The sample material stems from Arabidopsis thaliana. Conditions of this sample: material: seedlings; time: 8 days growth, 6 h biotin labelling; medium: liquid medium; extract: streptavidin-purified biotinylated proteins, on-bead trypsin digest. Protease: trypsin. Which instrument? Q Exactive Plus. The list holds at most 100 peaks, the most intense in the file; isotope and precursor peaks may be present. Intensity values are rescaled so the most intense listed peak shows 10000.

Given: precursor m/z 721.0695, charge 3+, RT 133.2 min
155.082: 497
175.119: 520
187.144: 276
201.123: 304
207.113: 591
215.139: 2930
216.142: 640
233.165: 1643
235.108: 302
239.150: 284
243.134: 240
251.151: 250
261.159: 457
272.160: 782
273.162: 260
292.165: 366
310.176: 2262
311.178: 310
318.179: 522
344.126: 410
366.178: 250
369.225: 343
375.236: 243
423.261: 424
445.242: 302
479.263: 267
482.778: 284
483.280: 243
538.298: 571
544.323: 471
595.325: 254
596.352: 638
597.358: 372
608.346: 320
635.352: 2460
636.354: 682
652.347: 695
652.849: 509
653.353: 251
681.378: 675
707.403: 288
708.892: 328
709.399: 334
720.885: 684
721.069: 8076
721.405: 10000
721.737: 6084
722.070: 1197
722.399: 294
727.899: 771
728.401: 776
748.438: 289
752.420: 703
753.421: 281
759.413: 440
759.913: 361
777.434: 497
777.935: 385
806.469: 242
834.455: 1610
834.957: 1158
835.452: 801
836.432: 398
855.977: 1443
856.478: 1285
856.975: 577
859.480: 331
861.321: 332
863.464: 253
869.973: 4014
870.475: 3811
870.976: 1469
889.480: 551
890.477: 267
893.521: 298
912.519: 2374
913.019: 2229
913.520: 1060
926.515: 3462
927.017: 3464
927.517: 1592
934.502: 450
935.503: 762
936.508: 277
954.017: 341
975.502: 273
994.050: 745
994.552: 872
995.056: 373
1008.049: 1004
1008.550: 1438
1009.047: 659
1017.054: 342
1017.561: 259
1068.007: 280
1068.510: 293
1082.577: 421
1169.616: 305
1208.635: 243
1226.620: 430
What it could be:
  VRAERPPWYLSVVGGALYK, probability 99%
Elemental formula: C102H157N27O25; Calculated monoisotopic mass: 2160.1844 Da; Explained intensity: 58%; Observed mass: 2160.187 Da
Peak identities:
310.176	y2
423.261	y3
608.346	y6
707.403	y7
893.521	y9
806.469	b7
727.899	b12^2+
777.434	b13^2+
834.455	b15^2+
869.973	b16^2+
926.515	b17^2+
1008.049	b18^2+
292.165	y2-H2O
239.150	b2-NH3
595.325	b5-NH3
975.502	b8-NH3
721.069	p^3+
311.178	y2 isotope
721.405	p^3+ isotope
721.737	p^3+ 2nd isotope
722.070	p^3+ 3rd isotope
728.401	b12^2+ isotope
777.935	b13^2+ isotope
834.957	b15^2+ isotope
835.452	b15^2+ 2nd isotope
870.475	b16^2+ isotope
870.976	b16^2+ 2nd isotope
927.017	b17^2+ isotope
927.517	b17^2+ 2nd isotope
1008.550	b18^2+ isotope
1009.047	b18^2+ 2nd isotope